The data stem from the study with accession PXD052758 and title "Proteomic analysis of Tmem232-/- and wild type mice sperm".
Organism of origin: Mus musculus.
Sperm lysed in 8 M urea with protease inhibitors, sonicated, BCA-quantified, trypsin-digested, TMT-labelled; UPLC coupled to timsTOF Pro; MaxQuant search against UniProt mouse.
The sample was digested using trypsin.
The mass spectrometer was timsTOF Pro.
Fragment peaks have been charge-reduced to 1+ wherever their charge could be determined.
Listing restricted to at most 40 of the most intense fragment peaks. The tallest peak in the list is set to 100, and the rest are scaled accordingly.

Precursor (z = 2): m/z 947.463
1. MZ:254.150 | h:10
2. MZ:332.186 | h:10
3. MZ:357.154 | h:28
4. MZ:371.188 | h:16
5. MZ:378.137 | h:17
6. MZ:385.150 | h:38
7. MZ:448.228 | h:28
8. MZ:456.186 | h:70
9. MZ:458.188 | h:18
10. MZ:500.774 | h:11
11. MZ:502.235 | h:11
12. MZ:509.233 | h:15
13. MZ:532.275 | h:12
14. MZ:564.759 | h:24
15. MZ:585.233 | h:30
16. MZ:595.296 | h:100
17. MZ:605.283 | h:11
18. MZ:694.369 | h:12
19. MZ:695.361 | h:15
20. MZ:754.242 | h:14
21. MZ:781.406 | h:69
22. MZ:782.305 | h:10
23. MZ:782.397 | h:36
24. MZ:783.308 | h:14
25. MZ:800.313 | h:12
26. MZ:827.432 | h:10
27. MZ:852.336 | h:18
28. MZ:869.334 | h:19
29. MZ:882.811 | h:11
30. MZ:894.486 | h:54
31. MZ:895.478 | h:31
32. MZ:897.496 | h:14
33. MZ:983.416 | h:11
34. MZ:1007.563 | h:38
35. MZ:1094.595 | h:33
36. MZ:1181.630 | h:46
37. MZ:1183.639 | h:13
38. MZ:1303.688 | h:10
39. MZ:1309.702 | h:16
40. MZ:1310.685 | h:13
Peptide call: C(pyrocam)GAIAEQSSLLSVFC(cam)LR, probability 70%
Neutral mass: 1892.911 Da
Assigned peaks:
1. MZ:254.150 | h:10 | annotation:?
2. MZ:332.186 | h:10 | annotation:?
3. MZ:357.154 | h:28 | annotation:a4
4. MZ:371.188 | h:16 | annotation:?
5. MZ:378.137 | h:17 | annotation:?
6. MZ:385.150 | h:38 | annotation:b4
7. MZ:448.228 | h:28 | annotation:y3
8. MZ:456.186 | h:70 | annotation:b5
9. MZ:458.188 | h:18 | annotation:?
10. MZ:500.774 | h:11 | annotation:?
11. MZ:502.235 | h:11 | annotation:?
12. MZ:509.233 | h:15 | annotation:?
13. MZ:532.275 | h:12 | annotation:?
14. MZ:564.759 | h:24 | annotation:?
15. MZ:585.233 | h:30 | annotation:b6
16. MZ:595.296 | h:100 | annotation:y4
17. MZ:605.283 | h:11 | annotation:?
18. MZ:694.369 | h:12 | annotation:y5
19. MZ:695.361 | h:15 | annotation:?
20. MZ:754.242 | h:14 | annotation:?
21. MZ:781.406 | h:69 | annotation:y6
22. MZ:782.305 | h:10 | annotation:b8-H2O
23. MZ:782.397 | h:36 | annotation:?
24. MZ:783.308 | h:14 | annotation:b8-NH3
25. MZ:800.313 | h:12 | annotation:b8
26. MZ:827.432 | h:10 | annotation:?
27. MZ:852.336 | h:18 | annotation:?
28. MZ:869.334 | h:19 | annotation:b9-H2O
29. MZ:882.811 | h:11 | annotation:?
30. MZ:894.486 | h:54 | annotation:y7
31. MZ:895.478 | h:31 | annotation:?
32. MZ:897.496 | h:14 | annotation:?
33. MZ:983.416 | h:11 | annotation:b10-NH3
34. MZ:1007.563 | h:38 | annotation:y8
35. MZ:1094.595 | h:33 | annotation:y9
36. MZ:1181.630 | h:46 | annotation:y10
37. MZ:1183.639 | h:13 | annotation:?
38. MZ:1303.688 | h:10 | annotation:?
39. MZ:1309.702 | h:16 | annotation:y11
40. MZ:1310.685 | h:13 | annotation:?